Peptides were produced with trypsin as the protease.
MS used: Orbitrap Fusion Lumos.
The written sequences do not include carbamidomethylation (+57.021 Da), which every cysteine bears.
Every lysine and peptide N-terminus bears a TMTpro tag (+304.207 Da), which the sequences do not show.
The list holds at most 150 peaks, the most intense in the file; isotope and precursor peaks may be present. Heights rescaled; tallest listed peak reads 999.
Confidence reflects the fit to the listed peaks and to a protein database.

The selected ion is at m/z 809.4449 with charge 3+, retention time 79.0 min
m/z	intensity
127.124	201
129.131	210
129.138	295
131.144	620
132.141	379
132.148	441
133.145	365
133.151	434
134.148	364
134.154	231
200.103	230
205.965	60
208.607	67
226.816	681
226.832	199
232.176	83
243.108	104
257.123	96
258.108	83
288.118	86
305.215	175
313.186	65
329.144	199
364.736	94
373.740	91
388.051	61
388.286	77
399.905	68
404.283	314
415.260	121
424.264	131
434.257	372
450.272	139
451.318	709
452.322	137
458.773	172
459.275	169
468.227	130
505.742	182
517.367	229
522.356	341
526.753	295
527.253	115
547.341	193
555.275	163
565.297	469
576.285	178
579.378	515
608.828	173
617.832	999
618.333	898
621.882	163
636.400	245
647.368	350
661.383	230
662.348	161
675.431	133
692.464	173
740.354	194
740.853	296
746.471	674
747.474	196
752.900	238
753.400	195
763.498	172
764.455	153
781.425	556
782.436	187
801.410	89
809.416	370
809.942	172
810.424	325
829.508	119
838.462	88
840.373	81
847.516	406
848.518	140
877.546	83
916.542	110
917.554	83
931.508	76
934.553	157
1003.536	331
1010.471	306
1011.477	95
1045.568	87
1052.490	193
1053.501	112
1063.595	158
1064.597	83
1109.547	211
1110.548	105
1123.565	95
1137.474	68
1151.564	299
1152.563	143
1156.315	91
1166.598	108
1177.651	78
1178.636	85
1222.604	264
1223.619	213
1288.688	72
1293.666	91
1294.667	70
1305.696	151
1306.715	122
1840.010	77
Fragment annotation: reporter ion at 127.124, reporter ion at 129.131, reporter ion at 129.138, reporter ion at 131.144, reporter ion at 132.141, reporter ion at 132.148, reporter ion at 133.145, reporter ion at 133.151, reporter ion at 134.148, reporter ion at 134.154, whole tag at 305.215, b(1) at 434.257, y(1) at 451.318, y(1) isotope at 452.322, y(2) at 522.356, y(3) at 636.400, y(4) at 764.455, b(5) at 840.373, y(5) at 877.546, b(7) at 1010.471, b(7) isotope at 1011.477, b(8) at 1109.547, b(8) isotope at 1110.548, b(10) at 1293.666, b(10) isotope at 1294.667
Leading candidate: EM[+15.9949]N[+0.9840]GSLGVLAQQLQNAK (fairly confident)
Mods: oxidation on M2 and deamidation on N3; Formula: C91[13C]14H178N24[15N]4O34S; Theoretical neutral mass: 2425.3132 Da; Share of listed intensity explained: 29%; Backbone bonds with an ion: 10 of 16; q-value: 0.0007; Observed mass: 2425.313 Da; Residues the ladder does not order: M2-S5, L6-G7, L9-A10